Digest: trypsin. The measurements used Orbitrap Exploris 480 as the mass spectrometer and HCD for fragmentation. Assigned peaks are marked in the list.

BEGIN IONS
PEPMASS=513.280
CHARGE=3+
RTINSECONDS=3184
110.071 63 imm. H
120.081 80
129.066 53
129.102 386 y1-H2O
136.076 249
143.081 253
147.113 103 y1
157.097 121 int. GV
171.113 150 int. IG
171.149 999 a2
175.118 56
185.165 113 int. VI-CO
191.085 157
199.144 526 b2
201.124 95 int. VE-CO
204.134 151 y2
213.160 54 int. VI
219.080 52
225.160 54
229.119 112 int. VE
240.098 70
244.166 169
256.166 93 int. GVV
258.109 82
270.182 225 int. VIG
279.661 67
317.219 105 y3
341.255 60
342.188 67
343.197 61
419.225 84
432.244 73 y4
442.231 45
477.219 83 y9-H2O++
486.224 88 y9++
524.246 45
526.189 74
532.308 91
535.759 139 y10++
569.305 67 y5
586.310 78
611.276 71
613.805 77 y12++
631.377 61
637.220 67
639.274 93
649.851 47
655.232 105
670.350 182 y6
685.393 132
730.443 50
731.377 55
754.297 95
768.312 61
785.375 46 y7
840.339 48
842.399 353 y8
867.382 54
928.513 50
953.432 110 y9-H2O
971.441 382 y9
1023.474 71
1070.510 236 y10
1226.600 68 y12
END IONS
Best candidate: VVIGVVEGDTHDIGK - 99%
PTMs: none | Molecular formula: C67H112N18O23 | Calculated monoisotopic mass: 1536.8148 Da | Explained intensity: 63% | Observed mass: 1536.818 Da | Order taken from the database: G4-V5
Further peaks fit a co-eluting peptide: ARNPFINDSFSDR, charge 3, m/z 513.58; its peaks: y1 175.118, b3 342.188, y4 524.246, b5 586.310, y5 611.276